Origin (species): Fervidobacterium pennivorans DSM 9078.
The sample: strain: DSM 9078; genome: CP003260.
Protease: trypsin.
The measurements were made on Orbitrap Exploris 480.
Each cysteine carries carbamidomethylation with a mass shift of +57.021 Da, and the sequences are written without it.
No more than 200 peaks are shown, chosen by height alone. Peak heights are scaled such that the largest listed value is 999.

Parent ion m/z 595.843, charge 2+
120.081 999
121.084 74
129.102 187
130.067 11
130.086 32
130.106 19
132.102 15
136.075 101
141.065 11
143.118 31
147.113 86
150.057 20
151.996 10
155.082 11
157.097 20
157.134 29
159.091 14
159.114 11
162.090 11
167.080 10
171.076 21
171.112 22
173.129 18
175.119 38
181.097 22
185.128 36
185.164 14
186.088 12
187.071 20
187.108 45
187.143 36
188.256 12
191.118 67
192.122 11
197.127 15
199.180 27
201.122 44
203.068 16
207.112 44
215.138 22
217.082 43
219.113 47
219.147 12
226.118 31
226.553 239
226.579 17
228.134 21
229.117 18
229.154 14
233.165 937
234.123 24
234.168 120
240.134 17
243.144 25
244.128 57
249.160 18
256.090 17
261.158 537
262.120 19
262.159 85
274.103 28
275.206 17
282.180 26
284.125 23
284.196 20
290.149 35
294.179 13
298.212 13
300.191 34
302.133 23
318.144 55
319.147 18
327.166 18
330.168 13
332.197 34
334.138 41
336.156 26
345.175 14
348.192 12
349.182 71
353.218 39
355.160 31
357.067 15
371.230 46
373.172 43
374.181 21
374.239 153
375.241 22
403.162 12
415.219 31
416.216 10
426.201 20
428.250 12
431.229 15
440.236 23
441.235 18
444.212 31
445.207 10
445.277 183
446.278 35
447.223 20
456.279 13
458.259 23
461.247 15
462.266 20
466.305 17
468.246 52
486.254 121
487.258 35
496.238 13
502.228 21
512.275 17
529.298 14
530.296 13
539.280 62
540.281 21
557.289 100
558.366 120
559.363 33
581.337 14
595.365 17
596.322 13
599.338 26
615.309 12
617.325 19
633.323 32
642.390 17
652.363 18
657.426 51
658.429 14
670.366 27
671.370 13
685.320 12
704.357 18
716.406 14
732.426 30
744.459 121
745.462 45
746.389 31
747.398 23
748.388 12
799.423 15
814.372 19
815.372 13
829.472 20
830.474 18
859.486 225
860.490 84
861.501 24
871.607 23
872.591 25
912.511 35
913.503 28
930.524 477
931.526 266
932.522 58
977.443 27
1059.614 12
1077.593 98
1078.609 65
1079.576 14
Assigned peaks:
147.11  y1
374.24  y3
445.28  y4
558.37  y5
657.43  y6
744.46  y7
859.49  y8
1077.59  y10
261.16  b2
332.20  b3
447.22  b4
633.32  b6
930.52  b9
129.10  y1-H2O
130.09  y1-NH3
244.13  y2-NH3
428.25  y4-NH3
913.50  y9-NH3
243.14  b2-H2O
615.31  b6-H2O
799.42  b8-H2O
912.51  b9-H2O
233.17  a2
157.13  internal-LA-CO
159.11  internal-SV-CO
185.13  internal-LA
187.07  internal-AD
187.11  internal-SV
191.12  internal-FA-CO
203.07  internal-DS
219.11  internal-FA
228.13  internal-IN
256.09  internal-ADS-H2O
274.10  internal-ADS
282.18  internal-SVL-H2O
284.13  internal-DSV-H2O
284.20  internal-VLA
298.21  internal-LAI
300.19  internal-SVL
302.13  internal-DSV
334.14  internal-FAD
371.23  internal-SVLA
373.17  internal-ADSV
415.22  internal-DSVL
120.08  imm(F)
121.08  imm(F) isotope
130.11  y1-H2O isotope
192.12  internal-FA-CO isotope
234.17  a2 isotope
262.16  b2 isotope
375.24  y3 isotope
446.28  y4 isotope
658.43  y6 isotope
745.46  y7 isotope
860.49  y8 isotope
861.50  y8 2nd isotope
931.53  b9 isotope
932.52  b9 2nd isotope
Peptide candidates:
#1 LFADSVLAINK: very strong, 99%
Theoretical neutral mass: 1189.6707 Da | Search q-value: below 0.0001 | From protein: Uncharacterized protein (Ferpe_0829, H9UBQ2) | Organism: Fervidobacterium pennivorans